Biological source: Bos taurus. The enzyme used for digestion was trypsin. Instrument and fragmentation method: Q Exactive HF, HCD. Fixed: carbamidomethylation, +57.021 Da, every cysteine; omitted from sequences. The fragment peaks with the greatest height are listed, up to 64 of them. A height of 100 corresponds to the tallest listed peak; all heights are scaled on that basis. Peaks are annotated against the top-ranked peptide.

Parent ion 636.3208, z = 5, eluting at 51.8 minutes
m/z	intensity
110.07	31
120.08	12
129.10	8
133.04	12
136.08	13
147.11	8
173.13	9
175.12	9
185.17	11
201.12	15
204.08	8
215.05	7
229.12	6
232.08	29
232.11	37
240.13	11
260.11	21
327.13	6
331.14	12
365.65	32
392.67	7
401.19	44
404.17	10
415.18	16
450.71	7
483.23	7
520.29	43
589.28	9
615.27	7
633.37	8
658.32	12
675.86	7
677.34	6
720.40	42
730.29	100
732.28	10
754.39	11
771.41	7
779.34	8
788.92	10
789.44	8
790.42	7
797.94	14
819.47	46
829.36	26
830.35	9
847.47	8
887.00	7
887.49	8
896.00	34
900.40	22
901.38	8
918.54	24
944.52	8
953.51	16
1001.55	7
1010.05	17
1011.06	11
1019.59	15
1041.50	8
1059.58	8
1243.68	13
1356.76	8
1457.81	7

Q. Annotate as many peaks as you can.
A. y1 +R (175.12), y4 +PTF (520.29), y5 +L (633.37), y6 +S (720.40), y7 +V (819.47), y8 +V (918.54), y9 +T (1019.59), y11 +SH (1243.68), y12 +I (1356.76), y13 +T (1457.81), y14^2 +H (797.94), y15^2 +V (847.47), y16^2 +P (896.00), y17^2 +D (953.51), y18^2 +L (1010.05), y19^2 +V (1059.58), b3 +SCR (404.17), b5 +PN (615.27), b6 +D (730.29), b6^2 (365.65), b7 +V (829.36), b7^2 (415.18), b8 +A (900.40), b8^2 (450.71), y14-H2O^2 (788.92), y14-NH3^2 (789.44), y16-H2O^2 (887.00), y16-NH3^2 (887.49), y17-H2O^2 (944.52), y18-NH3^2 (1001.55), int IS-CO (173.13), int IS (201.12), int CV (260.11), int PND (327.13), int VAC (331.14), int RPND (483.23), immonium H (110.07), immonium F (120.08), immonium C(cam) (133.04)

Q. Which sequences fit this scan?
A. SCRPNDVACVLDPVHTISHTVVSLPTFR - high, 99%